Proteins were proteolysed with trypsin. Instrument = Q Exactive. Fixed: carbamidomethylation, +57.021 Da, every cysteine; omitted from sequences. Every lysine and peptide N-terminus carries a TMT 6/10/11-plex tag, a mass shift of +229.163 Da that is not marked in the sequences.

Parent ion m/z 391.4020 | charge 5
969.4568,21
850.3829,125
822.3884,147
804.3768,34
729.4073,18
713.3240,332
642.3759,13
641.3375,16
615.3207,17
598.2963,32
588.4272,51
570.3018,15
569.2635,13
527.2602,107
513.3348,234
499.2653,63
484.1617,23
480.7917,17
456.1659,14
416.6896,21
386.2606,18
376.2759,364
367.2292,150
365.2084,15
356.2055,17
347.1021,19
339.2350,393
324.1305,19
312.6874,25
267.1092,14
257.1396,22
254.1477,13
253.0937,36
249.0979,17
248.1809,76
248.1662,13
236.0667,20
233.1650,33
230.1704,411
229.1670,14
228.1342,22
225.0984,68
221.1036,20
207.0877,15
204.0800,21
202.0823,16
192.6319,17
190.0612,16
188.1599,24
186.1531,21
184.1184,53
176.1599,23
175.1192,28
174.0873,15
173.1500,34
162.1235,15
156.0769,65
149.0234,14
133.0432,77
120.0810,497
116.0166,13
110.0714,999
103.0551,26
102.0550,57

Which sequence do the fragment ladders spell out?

The precursor's neutral mass is 1951.974 Da, given m/z 391.4020 and charge 5+.

y-ion series, C-terminus onward, starting at 19.018 (water plus a proton):
y1 376.2759: +357.2581 = K(+229.16)
y2 513.3348: +137.0589 = H
y3 642.3759: +129.0411 = E
y4 729.4073: +87.0314 = S
The whole peptide (MH+) lies 1223.57 above the last y ion, matching a gap, not read here

b ladder as read from the N-terminus, with a proton (1.007) as the base:
b1 367.2292: +366.2219 = H with the terminal +229.16
b2 527.2602: +160.0310 = C(+57.02)
b3 598.2963: +71.0361 = A
b4 713.3240: +115.0277 = D
b5 850.3829: +137.0589 = H

b 850.3829 plus y 729.4073 differs from the neutral mass plus two protons by 374.20 = a gap, not read here

From these steps alone: HCADH<gap 374.20>SEHK.

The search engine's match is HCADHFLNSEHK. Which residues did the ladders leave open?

374.20: FLN, 374.195 by calculation
The peptide's calculated mass is 1951.973 Da.

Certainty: 99%
Ion assignments: 376.2759 = y1; 513.3348 = y2; 642.3759 = y3; 729.4073 = y4; 365.2084 = y4++; 367.2292 = b1; 184.1184 = b1++; 527.2602 = b2; 598.2963 = b3; 713.3240 = b4; 850.3829 = b5; 312.6874 = y3-H2O++; 356.2055 = y4-H2O++; 416.6896 = b5-H2O++; 339.2350 = a1; 499.2653 = a2; 570.3018 = a3; 822.3884 = a5; 174.0873 = internal NS-CO; 202.0823 = internal NS; 225.0984 = internal DH-CO; 228.1342 = internal LN; 249.0979 = internal EH-H2O; 253.0937 = internal DH; 267.1092 = internal EH; 324.1305 = internal ADH; 347.1021 = internal CAD; 484.1617 = internal CADH; 102.0550 = immonium E; 110.0714 = immonium H; 120.0810 = immonium F; 133.0432 = immonium C(cam); 230.1704 = tag ion